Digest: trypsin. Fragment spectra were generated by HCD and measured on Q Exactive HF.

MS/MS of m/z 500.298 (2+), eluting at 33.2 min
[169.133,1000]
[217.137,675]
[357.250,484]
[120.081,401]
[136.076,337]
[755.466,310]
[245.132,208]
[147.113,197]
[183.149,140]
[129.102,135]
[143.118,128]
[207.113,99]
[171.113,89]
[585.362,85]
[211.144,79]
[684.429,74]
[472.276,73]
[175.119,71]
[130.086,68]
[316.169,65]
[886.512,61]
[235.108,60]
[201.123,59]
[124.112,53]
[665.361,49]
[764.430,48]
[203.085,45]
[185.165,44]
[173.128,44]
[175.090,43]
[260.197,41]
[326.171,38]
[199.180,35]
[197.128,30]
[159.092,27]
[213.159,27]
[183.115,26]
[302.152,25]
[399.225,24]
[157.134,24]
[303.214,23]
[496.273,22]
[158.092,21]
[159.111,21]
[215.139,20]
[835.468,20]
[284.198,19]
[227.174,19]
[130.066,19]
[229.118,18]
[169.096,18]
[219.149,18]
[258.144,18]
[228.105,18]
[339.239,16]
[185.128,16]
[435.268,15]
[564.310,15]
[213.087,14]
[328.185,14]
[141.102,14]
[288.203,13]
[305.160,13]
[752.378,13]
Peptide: LMAVLDPIK (0.50) / IMAVLDPIK (0.25) / LMAVLDPLK (0.25)
The I/L forms fit the peaks equally well.
Measured neutral mass: 998.581 Da
Fragment assignments, taking the likeliest candidate:
  129.102 y1-H2O
  130.086 y1-NH3
  147.113 y1
  217.137 a2
  245.132 b2
  260.197 y2
  284.198 internal AVL
  302.152 internal MAV
  316.169 b3
  326.171 internal LDP
  328.185 internal VLD
  339.239 y3-H2O
  357.250 y3
  399.225 internal AVLD
  472.276 y4
  585.362 y5
  684.429 y6
  755.466 y7
  835.468 b8-H2O
  886.512 y8